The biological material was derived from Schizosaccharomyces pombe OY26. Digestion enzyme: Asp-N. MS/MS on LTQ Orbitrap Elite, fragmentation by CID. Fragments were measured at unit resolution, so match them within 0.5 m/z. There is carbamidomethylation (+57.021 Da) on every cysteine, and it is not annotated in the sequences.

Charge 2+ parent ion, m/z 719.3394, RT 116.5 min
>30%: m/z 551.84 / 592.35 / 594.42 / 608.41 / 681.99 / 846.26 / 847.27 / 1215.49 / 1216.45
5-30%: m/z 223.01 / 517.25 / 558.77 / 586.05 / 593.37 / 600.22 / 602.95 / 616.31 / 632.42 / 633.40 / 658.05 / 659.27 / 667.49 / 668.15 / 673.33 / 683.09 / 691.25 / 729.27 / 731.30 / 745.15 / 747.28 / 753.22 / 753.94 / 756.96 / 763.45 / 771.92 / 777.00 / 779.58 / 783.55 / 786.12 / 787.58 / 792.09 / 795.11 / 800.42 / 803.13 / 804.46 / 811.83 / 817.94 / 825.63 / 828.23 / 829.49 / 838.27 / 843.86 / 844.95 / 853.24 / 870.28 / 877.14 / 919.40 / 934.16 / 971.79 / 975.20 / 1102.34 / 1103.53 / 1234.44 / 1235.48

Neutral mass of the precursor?
(m/z − 1.00728) × 2 = 1436.664 Da.

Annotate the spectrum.
ion	m/z
b11++	681.99
b10	1215.49
b7	846.26
y5	592.35
b10++	608.41
b10 iso1	1216.45
b9++	551.84
b7 iso1	847.27
y6	691.25
b9	1102.34
y5 iso1	593.37
b6-H2O	729.27
b6	747.28
b7-H2O	828.23
y7	804.46
b9 iso1	1103.53
y2	223.01
y8	919.40

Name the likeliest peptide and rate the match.
* DDCQDLVKQIFG, 0.99

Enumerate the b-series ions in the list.
b6, b7, b9, b10 and b11.

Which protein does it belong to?
Threonine synthase (thrc, Q42598), residues 208 to 219.

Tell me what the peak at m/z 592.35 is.
The peak at m/z 592.35 belongs to y5, i.e. the last 5 residues (KQIFG), charge 1+.

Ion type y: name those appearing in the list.
y2, y5, y6, y7 and y8.